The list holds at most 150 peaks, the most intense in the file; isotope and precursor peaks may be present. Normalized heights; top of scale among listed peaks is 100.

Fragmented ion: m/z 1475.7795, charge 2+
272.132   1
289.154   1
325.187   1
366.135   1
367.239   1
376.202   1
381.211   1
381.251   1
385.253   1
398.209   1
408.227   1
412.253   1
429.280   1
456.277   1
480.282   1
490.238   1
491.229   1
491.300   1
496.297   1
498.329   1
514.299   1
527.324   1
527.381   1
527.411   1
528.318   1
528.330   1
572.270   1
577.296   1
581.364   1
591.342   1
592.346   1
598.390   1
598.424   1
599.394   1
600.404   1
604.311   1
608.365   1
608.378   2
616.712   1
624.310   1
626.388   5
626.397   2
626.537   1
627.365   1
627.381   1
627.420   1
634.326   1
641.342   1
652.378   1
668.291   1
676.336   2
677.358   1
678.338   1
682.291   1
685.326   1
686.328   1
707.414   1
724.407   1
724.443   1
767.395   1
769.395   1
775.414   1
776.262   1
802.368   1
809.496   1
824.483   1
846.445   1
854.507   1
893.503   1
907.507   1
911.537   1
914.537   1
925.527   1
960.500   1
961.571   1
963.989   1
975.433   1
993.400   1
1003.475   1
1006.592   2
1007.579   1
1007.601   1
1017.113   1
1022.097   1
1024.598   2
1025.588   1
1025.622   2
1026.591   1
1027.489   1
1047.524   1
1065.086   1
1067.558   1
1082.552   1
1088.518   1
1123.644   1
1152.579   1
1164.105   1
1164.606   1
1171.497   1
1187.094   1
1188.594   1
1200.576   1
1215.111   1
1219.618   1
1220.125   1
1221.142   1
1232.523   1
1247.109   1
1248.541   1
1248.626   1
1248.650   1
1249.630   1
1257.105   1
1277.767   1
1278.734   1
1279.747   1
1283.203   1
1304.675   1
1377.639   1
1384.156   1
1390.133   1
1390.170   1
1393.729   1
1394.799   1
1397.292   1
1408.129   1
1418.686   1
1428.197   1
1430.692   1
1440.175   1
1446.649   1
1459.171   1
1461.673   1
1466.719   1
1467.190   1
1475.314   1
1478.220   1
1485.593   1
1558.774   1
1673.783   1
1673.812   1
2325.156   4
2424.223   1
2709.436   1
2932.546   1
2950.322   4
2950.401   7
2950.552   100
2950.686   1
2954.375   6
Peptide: LQTLAVPTSIPGVDPSDIVSNAVSVNSNR (0.60)
Annotation: 490.238: y4; 676.336: y6; 775.414: y7; 846.445: y8; 960.500: y9; 1047.524: y10; 1558.774: y15; 1673.812: y16; 963.989: y19 2+; 2325.156: y23; 2424.223: y24; 1304.675: y26 2+; 2709.436: y27; 456.277: b4; 527.324: b5; 626.388: b6; 824.483: b8; 911.537: b9; 1024.598: b10; 1277.767: b13; 272.132: y2-NH3; 572.270: y5-NH3; 325.187: b3-H2O; 608.378: b6-H2O; 893.503: b9-H2O; 1006.592: b10-H2O; 1007.579: b10-NH3; 598.390: a6; 2950.552: precursor; 1007.601: b10-H2O isotope

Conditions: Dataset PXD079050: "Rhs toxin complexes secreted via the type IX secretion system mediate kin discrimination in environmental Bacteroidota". Sampled organism(s): Chryseobacterium nematophagum. Recorded for this sample: material: culture supernatant (secreted proteins); time: overnight culture; extract: TCA precipitation. Proteins were subjected to digestion with trypsin. Mass spectrometer used: timsTOF HT.